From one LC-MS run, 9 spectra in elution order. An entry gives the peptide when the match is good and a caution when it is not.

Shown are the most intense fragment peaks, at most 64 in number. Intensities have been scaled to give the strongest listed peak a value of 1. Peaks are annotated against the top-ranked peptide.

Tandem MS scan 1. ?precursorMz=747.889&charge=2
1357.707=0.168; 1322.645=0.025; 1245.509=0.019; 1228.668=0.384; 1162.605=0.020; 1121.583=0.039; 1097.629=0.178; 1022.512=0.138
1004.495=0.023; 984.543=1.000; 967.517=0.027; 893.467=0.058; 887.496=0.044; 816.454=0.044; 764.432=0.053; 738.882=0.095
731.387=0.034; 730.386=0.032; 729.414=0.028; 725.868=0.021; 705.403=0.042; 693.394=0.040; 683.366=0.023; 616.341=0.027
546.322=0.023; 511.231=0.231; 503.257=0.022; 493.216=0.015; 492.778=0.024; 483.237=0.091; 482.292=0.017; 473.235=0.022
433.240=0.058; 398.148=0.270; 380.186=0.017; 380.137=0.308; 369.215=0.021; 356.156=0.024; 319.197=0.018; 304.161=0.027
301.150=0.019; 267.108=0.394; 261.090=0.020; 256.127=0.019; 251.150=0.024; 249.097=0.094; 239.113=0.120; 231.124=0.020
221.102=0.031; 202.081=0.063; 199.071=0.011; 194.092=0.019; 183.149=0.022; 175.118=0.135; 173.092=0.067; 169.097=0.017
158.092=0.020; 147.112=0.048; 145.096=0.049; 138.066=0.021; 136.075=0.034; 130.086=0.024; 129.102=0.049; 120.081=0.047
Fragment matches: 175.118 -> y1 | 304.161 -> y2 | 503.257 -> y4 | 616.341 -> y5 | 816.454 -> y7 | 887.496 -> y8 | 984.543 -> y9 | 492.778 -> y9++ | 1097.629 -> y10 | 1228.668 -> y11 | 1357.707 -> y12 | 267.108 -> b2 | 398.148 -> b3 | 511.231 -> b4 | 158.092 -> y1-NH3 | 967.517 -> y9-NH3 | 249.097 -> b2-H2O | 380.137 -> b3-H2O | 493.216 -> b4-H2O | 239.113 -> a2 | 483.237 -> a4 | 738.882 -> parent-H2O++ | 169.097 -> int. PA | 256.127 -> int. PAS | 261.090 -> int. EM | 369.215 -> int. LPAS | 482.292 -> int. PASLI
Interpretation: HEMLPASLIQAQ[+0.9840]R [probable]

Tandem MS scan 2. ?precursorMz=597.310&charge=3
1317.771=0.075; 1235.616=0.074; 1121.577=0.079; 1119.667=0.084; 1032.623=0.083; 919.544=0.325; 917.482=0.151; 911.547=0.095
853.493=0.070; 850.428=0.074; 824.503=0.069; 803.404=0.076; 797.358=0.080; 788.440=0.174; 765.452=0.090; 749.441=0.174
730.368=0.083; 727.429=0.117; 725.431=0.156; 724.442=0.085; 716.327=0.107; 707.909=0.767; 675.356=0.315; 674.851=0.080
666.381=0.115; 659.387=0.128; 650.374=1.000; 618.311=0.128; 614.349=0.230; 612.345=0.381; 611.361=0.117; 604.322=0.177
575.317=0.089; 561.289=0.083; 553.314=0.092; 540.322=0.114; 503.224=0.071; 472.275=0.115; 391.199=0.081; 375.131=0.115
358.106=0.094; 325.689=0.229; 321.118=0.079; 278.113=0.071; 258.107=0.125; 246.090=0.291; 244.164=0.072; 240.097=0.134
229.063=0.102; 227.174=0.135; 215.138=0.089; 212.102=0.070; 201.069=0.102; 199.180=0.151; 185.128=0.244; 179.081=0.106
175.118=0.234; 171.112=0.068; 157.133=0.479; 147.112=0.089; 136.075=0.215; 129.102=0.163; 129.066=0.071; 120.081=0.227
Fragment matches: 175.118 -> y1 | 553.314 -> y4 | 650.374 -> y5 | 325.689 -> y5++ | 749.441 -> y6 | 919.544 -> y8 | 1032.623 -> y9 | 1119.667 -> y10 | 1317.771 -> y12 | 659.387 -> y12++ | 707.909 -> y13++ | 472.275 -> y13+++ | 246.090 -> b2 | 375.131 -> b3 | 229.063 -> b2-NH3 | 358.106 -> b3-NH3 | 1121.577 -> b11-H2O
Interpretation: MNEPPTSLGLVPHQIR with an M+1 precursor [probable]
Probably mixed in: ALEQLNGFELAGRPM[+15.9949]K (3+, m/z 597.31): 147.112 -> y1 | 185.128 -> b2 | 391.199 -> y3 | 604.322 -> y5 | 675.356 -> y6 | 788.440 -> y7 | 917.482 -> y8 | 1235.616 -> y11

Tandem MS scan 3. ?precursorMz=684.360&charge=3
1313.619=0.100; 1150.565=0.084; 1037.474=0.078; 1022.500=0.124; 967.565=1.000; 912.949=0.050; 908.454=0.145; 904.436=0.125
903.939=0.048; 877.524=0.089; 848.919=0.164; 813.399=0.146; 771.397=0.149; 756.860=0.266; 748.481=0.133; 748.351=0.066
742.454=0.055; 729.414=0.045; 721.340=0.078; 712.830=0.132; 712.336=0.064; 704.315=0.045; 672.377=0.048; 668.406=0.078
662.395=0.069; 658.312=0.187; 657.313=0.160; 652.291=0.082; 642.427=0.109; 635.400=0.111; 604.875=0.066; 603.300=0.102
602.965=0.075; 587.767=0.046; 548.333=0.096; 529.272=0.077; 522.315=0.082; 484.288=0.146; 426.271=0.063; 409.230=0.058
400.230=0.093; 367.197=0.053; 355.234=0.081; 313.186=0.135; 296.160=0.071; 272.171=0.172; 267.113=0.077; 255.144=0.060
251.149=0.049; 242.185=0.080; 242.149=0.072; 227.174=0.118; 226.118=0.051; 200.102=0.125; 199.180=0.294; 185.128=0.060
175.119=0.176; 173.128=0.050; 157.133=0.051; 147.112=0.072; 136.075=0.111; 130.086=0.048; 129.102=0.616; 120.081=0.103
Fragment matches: 175.119 -> y1 | 272.171 -> y2 | 400.230 -> y3 | 529.272 -> y4 | 658.312 -> y5 | 771.397 -> y6 | 908.454 -> y7 | 1022.500 -> y8 | 1150.565 -> y9 | 1313.619 -> y10 | 657.313 -> y10++ | 721.340 -> y11++ | 756.860 -> y12++ | 813.399 -> y13++ | 848.919 -> y14++ | 912.949 -> y15++ | 227.174 -> b2 | 355.234 -> b3 | 426.271 -> b4 | 255.144 -> y2-NH3 | 712.336 -> y11-H2O++ | 712.830 -> y11-NH3++ | 748.351 -> y12-NH3++ | 903.939 -> y15-H2O++ | 904.436 -> y15-NH3++ | 199.180 -> a2 | 157.133 -> int. AL-CO | 185.128 -> int. AL | 200.102 -> int. QA | 226.118 -> int. QP | 242.149 -> int. LQ | 251.149 -> int. HL | 313.186 -> int. LQA | 136.075 -> immonium Y
Interpretation: LLQALAQYQNHLQ[+0.9840]EQPR [confident]

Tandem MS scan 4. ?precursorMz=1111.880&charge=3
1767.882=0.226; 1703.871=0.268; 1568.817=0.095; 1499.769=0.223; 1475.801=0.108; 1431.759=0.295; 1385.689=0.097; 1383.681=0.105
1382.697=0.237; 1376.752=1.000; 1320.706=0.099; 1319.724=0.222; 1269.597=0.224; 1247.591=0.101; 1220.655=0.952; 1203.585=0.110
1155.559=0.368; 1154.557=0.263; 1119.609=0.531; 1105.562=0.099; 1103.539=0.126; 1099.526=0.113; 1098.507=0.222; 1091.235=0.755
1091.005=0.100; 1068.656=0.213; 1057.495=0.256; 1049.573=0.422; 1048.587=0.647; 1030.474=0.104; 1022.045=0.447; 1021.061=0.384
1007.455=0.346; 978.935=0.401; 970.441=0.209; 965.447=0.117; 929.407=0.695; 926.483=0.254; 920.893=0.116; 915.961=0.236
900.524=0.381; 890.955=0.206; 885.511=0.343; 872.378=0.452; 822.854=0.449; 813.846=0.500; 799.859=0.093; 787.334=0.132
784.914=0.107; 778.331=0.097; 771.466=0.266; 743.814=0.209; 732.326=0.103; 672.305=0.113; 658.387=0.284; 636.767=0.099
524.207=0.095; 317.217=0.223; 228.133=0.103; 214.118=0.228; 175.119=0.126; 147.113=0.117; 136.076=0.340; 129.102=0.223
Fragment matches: 147.113 -> y1 | 317.217 -> y3 | 658.387 -> y6 | 771.466 -> y7 | 885.511 -> y8 | 1048.587 -> y9 | 1119.609 -> y10 | 1220.655 -> y11 | 1319.724 -> y12 | 1376.752 -> y13 | 1475.801 -> y14 | 1382.697 -> y27++ | 636.767 -> b12++ | 743.814 -> b14++ | 787.334 -> b15++ | 822.854 -> b16++ | 872.378 -> b17++ | 929.407 -> b18++ | 978.935 -> b19++ | 1007.455 -> b20++ | 129.102 -> y1-H2O | 1022.045 -> y20-H2O++ | 524.207 -> b10-NH3++ | 778.331 -> b15-H2O++ | 813.846 -> b16-H2O++ | 920.893 -> b18-NH3++ | 970.441 -> b19-NH3++ | 1098.507 -> b22-H2O++ | 214.118 -> int. VN | 228.133 -> int. NI | 136.076 -> immonium Y
Interpretation: YGYNAGEATHHAVDSAVNVGVTAYNINNIGIK with an M+1 precursor [probable]

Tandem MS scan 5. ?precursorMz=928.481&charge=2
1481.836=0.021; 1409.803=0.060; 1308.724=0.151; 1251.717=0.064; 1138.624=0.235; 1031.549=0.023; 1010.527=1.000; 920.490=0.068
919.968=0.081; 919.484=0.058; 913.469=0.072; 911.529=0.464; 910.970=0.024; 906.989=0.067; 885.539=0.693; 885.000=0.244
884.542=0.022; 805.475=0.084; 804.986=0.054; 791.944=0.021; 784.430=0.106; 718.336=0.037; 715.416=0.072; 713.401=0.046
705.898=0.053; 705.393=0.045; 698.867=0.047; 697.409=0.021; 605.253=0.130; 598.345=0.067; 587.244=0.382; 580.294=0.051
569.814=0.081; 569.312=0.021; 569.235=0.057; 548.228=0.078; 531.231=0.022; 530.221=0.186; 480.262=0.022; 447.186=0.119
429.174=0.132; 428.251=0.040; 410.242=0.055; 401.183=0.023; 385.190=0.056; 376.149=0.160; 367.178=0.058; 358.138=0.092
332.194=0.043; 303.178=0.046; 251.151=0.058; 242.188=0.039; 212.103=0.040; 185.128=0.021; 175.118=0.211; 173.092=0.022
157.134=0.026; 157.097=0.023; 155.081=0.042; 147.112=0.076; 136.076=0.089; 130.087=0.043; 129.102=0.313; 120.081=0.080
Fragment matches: 175.118 -> y1 | 598.345 -> y4 | 697.409 -> y5 | 784.430 -> y6 | 913.469 -> y7 | 1010.527 -> y8 | 1138.624 -> y9 | 569.814 -> y9++ | 1251.717 -> y10 | 1308.724 -> y11 | 1409.803 -> y12 | 705.393 -> y12++ | 376.149 -> b3 | 447.186 -> b4 | 548.228 -> b5 | 605.253 -> b6 | 718.336 -> b7 | 580.294 -> b11++ | 358.138 -> b3-H2O | 429.174 -> b4-H2O | 530.221 -> b5-H2O | 587.244 -> b6-H2O | 919.484 -> parent-H2O++ | 919.968 -> parent-NH3++ | 155.081 -> int. TA-H2O | 173.092 -> int. TA | 242.188 -> int. LK | 120.081 -> immonium F | 136.076 -> immonium Y | 705.898 -> y12++ M+1
Interpretation: [-17.0265]-QYTATGLKPESVYLFR [confident]

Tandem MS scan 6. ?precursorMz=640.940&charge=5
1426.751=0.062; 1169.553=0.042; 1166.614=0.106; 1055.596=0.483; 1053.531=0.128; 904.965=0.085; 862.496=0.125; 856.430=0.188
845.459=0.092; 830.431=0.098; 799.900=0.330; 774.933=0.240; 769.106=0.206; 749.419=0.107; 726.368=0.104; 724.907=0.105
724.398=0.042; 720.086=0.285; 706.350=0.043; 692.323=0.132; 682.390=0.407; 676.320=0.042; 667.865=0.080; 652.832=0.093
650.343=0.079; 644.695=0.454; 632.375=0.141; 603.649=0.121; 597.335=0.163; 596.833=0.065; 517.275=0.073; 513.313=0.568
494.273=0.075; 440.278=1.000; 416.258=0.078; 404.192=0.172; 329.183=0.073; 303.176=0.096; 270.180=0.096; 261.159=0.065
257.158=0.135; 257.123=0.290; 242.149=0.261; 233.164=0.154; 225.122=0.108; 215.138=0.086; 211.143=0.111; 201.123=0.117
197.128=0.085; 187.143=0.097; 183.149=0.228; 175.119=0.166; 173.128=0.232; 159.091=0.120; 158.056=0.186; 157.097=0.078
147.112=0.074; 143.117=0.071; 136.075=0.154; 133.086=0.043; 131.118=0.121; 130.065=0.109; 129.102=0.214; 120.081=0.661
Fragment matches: 175.119 -> y1 | 303.176 -> y2 | 416.258 -> y3 | 513.313 -> y4 | 257.158 -> y4++ | 845.459 -> y7 | 1055.596 -> y9 | 596.833 -> y10++ | 667.865 -> y12++ | 724.398 -> y13++ | 774.933 -> y14++ | 597.335 -> y16+++ | 242.149 -> b2 | 329.183 -> b3 | 706.350 -> b12++ | 225.122 -> b2-NH3 | 120.081 -> immonium F
Interpretation: LQSLFEEHLQ[+0.9840]GQLQTLAAHPIANFPLQR [possible] or LQSLFEEHLQGQ[+0.9840]LQTLAAHPIANFPLQR [unlikely] or LQSLFEEHLQGQLQ[+0.9840]TLAAHPIANFPLQR [unlikely]

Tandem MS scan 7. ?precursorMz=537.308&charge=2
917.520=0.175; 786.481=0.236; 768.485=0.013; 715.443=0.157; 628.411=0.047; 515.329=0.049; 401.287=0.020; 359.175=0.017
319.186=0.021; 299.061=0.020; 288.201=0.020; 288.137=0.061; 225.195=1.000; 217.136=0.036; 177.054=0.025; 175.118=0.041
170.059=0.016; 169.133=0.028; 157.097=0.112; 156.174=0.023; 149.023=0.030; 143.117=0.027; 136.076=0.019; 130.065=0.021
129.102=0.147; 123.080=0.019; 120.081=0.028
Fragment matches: 175.118 -> y1 | 288.201 -> y2 | 401.287 -> y3 | 515.329 -> y4 | 628.411 -> y5 | 715.443 -> y6 | 786.481 -> y7 | 917.520 -> y8 | 157.097 -> b1 | 288.137 -> b2 | 359.175 -> b3 | 129.102 -> a1
Interpretation: [+43.0058]-IMASLNLLR [confident]

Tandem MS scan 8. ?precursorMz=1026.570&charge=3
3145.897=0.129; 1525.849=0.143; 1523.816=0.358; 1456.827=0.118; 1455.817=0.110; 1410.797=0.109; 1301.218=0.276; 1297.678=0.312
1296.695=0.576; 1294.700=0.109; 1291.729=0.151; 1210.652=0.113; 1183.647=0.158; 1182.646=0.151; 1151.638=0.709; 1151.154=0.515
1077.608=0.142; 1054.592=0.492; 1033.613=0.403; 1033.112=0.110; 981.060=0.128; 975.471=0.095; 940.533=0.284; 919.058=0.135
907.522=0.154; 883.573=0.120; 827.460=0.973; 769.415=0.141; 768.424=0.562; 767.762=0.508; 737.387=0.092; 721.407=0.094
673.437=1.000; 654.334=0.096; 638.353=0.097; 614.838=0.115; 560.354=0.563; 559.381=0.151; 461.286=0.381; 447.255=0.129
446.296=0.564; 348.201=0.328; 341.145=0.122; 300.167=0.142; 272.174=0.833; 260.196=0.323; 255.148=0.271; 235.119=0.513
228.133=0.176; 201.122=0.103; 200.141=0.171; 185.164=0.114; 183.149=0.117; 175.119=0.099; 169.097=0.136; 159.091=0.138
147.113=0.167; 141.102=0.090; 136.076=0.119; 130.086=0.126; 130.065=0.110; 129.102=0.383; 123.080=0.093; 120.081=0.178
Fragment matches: 147.113 -> y1 | 260.196 -> y2 | 446.296 -> y4 | 559.381 -> y5 | 907.522 -> y8 | 1054.592 -> y9 | 1182.646 -> y10 | 1296.695 -> y11 | 1523.816 -> y13 | 560.354 -> b5 | 673.437 -> b6 | 883.573 -> b8 | 721.407 -> b13++ | 129.102 -> y1-H2O | 130.086 -> y1-NH3 | 185.164 -> a2 | 348.201 -> int. LPH | 461.286 -> int. LPHL | 120.081 -> immonium F | 1183.647 -> y10 M+1
Interpretation: VLPHLIPLSIEN[+0.9840]NLNLNQFNSFISVIK [possible] or VLPHLIPLSIENN[+0.9840]LNLNQFNSFISVIK [possible]

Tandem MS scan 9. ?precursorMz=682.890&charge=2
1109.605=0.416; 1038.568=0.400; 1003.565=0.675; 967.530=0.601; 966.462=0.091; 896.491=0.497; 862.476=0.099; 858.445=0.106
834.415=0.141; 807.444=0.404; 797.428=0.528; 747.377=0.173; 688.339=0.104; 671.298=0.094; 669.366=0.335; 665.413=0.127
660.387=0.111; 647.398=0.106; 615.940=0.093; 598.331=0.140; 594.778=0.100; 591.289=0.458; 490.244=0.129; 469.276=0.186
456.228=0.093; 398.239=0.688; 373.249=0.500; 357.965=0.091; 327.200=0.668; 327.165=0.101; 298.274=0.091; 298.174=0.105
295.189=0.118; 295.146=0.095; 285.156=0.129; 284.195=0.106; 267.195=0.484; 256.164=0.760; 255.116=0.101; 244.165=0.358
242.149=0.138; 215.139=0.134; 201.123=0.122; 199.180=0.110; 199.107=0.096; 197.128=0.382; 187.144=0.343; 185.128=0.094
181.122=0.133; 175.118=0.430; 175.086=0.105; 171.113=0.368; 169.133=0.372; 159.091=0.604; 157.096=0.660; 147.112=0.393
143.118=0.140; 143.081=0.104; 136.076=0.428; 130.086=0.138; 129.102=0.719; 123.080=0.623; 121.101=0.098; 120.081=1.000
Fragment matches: 175.118 -> y1 | 598.331 -> y4 | 669.366 -> y5 | 797.428 -> y6 | 896.491 -> y7 | 967.530 -> y8 | 1038.568 -> y9 | 1109.605 -> y10 | 157.096 -> b1 | 256.164 -> b2 | 327.200 -> b3 | 398.239 -> b4 | 469.276 -> b5 | 129.102 -> a1 | 143.081 -> int. AA | 143.118 -> int. VA-CO | 171.113 -> int. VA | 242.149 -> int. VAA | 120.081 -> immonium F | 136.076 -> immonium Y
Interpretation: [+43.0058]-LVAAAVQAFYLR [probable]

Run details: Sample from Homo sapiens. Sample conditions: run type: fraction series; strain: HEK293; material: cells; dose: 1 mg peptide; fraction: 04. Enzyme: trypsin. The method of fragmentation was HCD.